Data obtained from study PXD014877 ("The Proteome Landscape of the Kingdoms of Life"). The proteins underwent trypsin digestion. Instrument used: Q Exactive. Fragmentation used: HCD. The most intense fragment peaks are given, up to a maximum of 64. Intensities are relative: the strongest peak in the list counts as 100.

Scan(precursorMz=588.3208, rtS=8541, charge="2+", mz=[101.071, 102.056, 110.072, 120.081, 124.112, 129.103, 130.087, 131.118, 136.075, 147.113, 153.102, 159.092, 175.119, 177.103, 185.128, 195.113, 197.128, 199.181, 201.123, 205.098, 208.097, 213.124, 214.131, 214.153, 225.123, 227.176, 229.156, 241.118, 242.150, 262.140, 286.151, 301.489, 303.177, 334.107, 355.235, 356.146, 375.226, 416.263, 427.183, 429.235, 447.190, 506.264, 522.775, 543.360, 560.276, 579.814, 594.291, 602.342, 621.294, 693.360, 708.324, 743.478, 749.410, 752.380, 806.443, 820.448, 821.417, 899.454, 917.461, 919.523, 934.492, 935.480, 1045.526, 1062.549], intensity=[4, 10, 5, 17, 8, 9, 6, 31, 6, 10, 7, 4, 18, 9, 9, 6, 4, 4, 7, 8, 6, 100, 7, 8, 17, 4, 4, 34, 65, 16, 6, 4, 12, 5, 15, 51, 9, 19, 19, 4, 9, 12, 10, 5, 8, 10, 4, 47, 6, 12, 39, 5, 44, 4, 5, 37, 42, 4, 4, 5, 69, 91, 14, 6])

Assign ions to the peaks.
y(8) 934.492, b(2) 242.150, y(6) 708.324, b(2)-NH3 225.123, y(2) 262.140, b(3) 355.235, y(9)-NH3 1045.526, y(4) 506.264, precursor-NH3²⁺ 579.814, y(9)-H2O²⁺ 522.775, y(1) 147.113, y(1)-H2O 129.103, int ISN(+0.98)M 447.190, y(3) 375.226, a(2) 214.153, y(1)-NH3 130.087, y(5) 621.294, y(9) 1062.549, int SN(+0.98)M 334.107, y(8)-NH3 917.461, int LISN(+0.98) 429.235, imm(Q) 101.071

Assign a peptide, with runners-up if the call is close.
1. IQLISN(+0.98)MLDK (secure, 99%)

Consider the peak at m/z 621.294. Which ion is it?
The ion at m/z 621.294 is y(5), corresponding to the last 5 residues (NMLDK), charge 1+.

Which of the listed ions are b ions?
b2 and b3.